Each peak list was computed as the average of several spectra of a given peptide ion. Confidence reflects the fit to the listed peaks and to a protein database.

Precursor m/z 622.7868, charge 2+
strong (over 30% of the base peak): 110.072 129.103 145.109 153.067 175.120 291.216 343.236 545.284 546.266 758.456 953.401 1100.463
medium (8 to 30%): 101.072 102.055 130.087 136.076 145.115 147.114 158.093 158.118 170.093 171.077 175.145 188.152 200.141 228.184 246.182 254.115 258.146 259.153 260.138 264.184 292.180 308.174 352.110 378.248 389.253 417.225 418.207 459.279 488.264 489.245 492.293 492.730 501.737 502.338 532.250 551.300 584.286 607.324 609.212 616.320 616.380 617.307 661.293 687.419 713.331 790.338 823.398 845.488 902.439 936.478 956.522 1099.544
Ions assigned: [(175.120, "y1"), (418.207, "y3"), (532.250, "y4"), (661.293, "y5"), (790.338, "y6"), (953.401, "y7"), (292.180, "b1"), (584.286, "b3"), (713.331, "b4"), (158.093, "y1-NH3"), (264.184, "a1"), (102.055, "immonium E"), (136.076, "immonium Y"), (145.109, "whole tag")]
Rank 1: (itraq4)-FYEENNER - 0.99
Intensity explained: 29%; Backbone bonds with an ion: 6 of 7

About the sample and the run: This sample is of Plasmodium falciparum origin. Dissociation method: HCD.